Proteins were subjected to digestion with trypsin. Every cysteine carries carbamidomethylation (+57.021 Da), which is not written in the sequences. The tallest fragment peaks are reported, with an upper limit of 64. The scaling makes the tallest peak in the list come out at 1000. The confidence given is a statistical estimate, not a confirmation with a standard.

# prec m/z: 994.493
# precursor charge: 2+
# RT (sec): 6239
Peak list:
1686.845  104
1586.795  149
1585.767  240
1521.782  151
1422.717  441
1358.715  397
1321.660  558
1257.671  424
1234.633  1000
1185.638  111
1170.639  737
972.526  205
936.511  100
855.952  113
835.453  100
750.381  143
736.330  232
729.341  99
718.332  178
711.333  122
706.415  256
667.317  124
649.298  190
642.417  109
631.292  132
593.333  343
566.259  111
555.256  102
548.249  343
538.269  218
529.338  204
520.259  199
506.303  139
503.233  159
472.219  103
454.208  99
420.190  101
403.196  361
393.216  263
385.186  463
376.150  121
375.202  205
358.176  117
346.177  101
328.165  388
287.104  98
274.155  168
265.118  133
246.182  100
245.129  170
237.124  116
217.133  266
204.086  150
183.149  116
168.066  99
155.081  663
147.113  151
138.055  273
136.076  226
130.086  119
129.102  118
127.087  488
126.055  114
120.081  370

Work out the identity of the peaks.
147.113 → y1
246.182 → y2
393.216 → y3
506.303 → y4
593.333 → y5
706.415 → y6
835.453 → y7
936.511 → y8
1234.633 → y11
1321.660 → y12
1422.717 → y13
1585.767 → y14
1686.845 → y15
155.081 → b2
403.196 → b4
566.259 → b5
667.317 → b6
129.102 → y1-H2O
130.086 → y1-NH3
529.338 → y5-CH4SO
642.417 → y6-CH4SO
1170.639 → y11-CH4SO
1257.671 → y12-CH4SO
1358.715 → y13-CH4SO
1521.782 → y14-CH4SO
385.186 → b4-H2O
548.249 → b5-H2O
649.298 → b6-H2O
736.330 → b7-H2O
127.087 → a2
274.155 → a3
375.202 → a4
538.269 → a5
217.133 → int. PF-CO
237.124 → int. TY-CO
245.129 → int. PF
265.118 → int. TY
328.165 → int. PFT-H2O
346.177 → int. PFT
120.081 → immonium F
136.076 → immonium Y

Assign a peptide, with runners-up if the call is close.
GPFTYTSPSNTELSLM[Oxidation]VK
Confidence: good, 90%

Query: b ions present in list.
b2, b4, b5 and b6.